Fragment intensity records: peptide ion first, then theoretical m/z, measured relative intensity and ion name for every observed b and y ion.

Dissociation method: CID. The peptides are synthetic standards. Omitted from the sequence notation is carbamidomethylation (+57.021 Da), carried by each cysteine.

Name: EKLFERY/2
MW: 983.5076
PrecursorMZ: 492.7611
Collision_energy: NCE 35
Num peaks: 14
182.081 170 y1+
258.145 80 b2+
259.652 10 b4++
338.182 200 y2+
364.192 30 y5++
371.229 230 b3+
402.224 240 b6++
428.240 320 y6++
467.225 350 y3+
518.297 30 b4+
614.293 799 y4+
647.340 30 b5+
727.377 999 y5+
803.441 150 b6+

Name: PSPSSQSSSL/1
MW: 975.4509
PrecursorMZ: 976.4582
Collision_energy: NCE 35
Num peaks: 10
369.177 20 b4+
393.198 10 y4+
521.257 40 y5+
584.267 100 b6+
608.289 60 y6+
671.299 40 b7+
758.332 60 b8+
792.373 999 y8+
845.364 70 b9+
879.405 60 y9+

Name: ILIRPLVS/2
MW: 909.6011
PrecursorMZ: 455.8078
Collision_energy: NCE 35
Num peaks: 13
205.118 30 y2+
227.175 330 b2+
340.259 40 b3+
342.724 20 y6++
399.266 10 y7++
403.287 999 b7++
415.255 100 y4+
496.361 90 b4+
571.356 90 y5+
684.440 769 y6+
706.497 100 b6+
797.524 30 y7+
805.566 270 b7+

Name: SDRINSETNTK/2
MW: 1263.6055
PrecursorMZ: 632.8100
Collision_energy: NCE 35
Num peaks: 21
248.160 60 y2+
359.167 90 b3+
362.203 80 y3+
397.188 10 y7++
463.251 280 y4+
472.251 50 b4+
509.233 70 b9++
531.781 999 y9++
559.757 110 b10++
586.294 220 b5+
589.294 20 y10++
592.294 100 y5+
673.326 70 b6+
679.326 80 y6+
793.369 50 y7+
802.369 509 b7+
903.417 270 b8+
906.453 100 y8+
1017.460 440 b9+
1062.554 70 y9+
1118.507 230 b10+

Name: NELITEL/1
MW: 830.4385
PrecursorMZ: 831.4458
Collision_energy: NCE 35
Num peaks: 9
244.093 20 b2+
357.177 350 b3+
362.192 40 y3+
470.261 470 b4+
475.276 140 y4+
571.309 230 b5+
588.360 120 y5+
700.351 999 b6+
717.403 90 y6+

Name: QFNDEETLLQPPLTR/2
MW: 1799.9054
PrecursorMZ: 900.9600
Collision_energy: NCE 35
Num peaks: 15
486.303 20 y4+
583.356 999 y5+
584.340 150 y10++
711.415 210 y6+
824.499 100 y7+
836.931 20 y14++
864.337 20 b7+
937.583 30 y8+
977.421 50 b8+
1038.631 40 y9+
1090.505 110 b9+
1167.673 20 y10+
1218.564 470 b10+
1296.716 10 y11+
1525.786 10 y13+

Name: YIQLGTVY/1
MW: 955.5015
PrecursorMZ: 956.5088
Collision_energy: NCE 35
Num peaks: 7
405.213 91 b3+
518.297 91 b4+
552.303 114 y5+
575.319 91 b5+
676.366 272 b6+
680.361 114 y6+
775.435 999 b7+

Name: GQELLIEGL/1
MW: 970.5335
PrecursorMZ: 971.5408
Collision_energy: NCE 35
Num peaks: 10
315.130 10 b3+
428.214 80 b4+
431.250 20 y4+
541.298 360 b5+
544.334 70 y5+
654.382 839 b6+
657.418 60 y6+
783.425 999 b7+
786.461 60 y7+
840.446 549 b8+